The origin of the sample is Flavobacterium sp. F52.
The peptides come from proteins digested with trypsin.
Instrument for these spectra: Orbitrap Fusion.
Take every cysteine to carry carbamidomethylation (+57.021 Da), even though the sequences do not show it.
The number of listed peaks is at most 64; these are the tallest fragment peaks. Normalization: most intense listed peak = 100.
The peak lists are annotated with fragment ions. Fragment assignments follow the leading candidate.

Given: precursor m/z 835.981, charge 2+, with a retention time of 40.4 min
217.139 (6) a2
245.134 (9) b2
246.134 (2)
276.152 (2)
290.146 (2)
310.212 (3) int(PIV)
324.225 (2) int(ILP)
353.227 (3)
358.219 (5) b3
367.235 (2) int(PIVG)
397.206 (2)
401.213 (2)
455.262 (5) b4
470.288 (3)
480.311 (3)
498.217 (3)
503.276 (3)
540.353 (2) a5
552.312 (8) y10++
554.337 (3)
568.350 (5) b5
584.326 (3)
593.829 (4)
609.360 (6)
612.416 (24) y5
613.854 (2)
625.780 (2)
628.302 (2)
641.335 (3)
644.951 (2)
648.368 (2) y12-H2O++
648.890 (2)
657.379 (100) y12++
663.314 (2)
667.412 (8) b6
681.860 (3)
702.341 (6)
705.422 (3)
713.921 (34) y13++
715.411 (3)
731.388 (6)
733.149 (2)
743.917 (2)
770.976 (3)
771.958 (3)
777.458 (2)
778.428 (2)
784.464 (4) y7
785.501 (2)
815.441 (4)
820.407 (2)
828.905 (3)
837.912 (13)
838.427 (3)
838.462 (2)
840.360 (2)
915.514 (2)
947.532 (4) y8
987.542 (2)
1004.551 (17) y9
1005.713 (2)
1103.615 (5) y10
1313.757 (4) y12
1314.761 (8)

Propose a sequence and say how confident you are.
MILPIVGYGDPVLRK
Match probability: 0.99
Other candidates: -